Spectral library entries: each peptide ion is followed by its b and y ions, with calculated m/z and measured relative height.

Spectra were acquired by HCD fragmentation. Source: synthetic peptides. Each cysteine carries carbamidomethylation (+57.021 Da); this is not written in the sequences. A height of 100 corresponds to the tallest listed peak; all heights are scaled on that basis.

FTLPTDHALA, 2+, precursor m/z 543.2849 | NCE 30
203.14	4	y2
249.12	33	b2
362.68	20	y7++
411.24	4	y4
419.23	10	y8++
442.22	4	b8++
526.26	4	y5
627.31	6	y6
724.36	100	y7
837.45	27	y8
883.43	3	b8
938.49	8	y9

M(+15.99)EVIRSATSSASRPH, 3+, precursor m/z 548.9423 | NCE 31
156.08	7	y1
253.13	7	y2
277.09	23	b2
284.15	9	y5++
323.17	4	b5++
327.67	18	y6++
366.69	5	b6++
371.19	18	y7++
376.15	22	b3
402.21	14	b7++
409.23	4	y3
421.71	9	y8++
452.73	15	b8++
489.24	4	b4
496.26	42	y4
539.76	4	b10++
567.30	36	y5
578.79	17	y11++
635.34	67	y12++
645.34	1	b5
654.33	40	y6
684.87	100	y13++
696.85	5	b13++
732.37	2	b6
741.36	38	y7
745.38	5	b14++
749.39	34	y14++
803.41	15	b7
842.41	13	y8
904.46	10	b8
913.45	2	y9
991.49	4	b9
1078.52	2	b10

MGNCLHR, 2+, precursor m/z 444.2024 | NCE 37
175.12	100	y1
189.07	21	b2
293.15	6	y4++
303.11	14	b3
312.18	51	y2
350.17	6	y5++
425.26	32	y3
463.14	5	b4
585.29	38	y4
699.34	23	y5
756.36	90	y6